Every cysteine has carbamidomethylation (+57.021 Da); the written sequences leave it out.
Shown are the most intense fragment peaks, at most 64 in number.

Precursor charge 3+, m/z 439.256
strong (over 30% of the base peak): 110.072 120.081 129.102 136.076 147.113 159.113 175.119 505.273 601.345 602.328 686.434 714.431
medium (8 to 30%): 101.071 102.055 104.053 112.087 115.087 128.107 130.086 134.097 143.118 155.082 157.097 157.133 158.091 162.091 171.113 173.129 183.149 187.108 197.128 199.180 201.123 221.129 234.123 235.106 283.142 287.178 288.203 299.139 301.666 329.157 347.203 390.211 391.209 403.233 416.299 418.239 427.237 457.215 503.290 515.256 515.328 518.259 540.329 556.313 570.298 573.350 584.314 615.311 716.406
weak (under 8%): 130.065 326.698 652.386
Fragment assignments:
112.087 → imm(R-NH3)
120.081 → imm(F)
158.091 → y1-NH3
175.119 → y1
235.106 → b2
301.666 → y6++
347.203 → y3
391.209 → b3
418.239 → y4
505.273 → y5
573.350 → a5
584.314 → b5-NH3
601.345 → b5
602.328 → y6
686.434 → a6
714.431 → b6
Possible sequences:
  FSRPLLPSAATR (firm, 99%)
Molecular formula: C59H98N18O16 | Theoretical neutral mass: 1314.7408 Da | Share of listed intensity explained: 40% | Bonds covered: 8 of 11 | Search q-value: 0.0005 | Organism: Mus musculus | Measured neutral mass: 1314.746 Da

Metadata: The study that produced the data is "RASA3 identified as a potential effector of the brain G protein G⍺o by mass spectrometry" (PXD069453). Sampled organism(s): Mus musculus. The sample: material: whole brain lysate immunoprecipitate; treatment: anti-Gαo IP, GTPγS; dose: 100 µM nucleotide; extract: gel plug in-gel tryptic digest. Proteolytic enzyme: trypsin. MS instrument: Q Exactive Plus | fragmentation: HCD.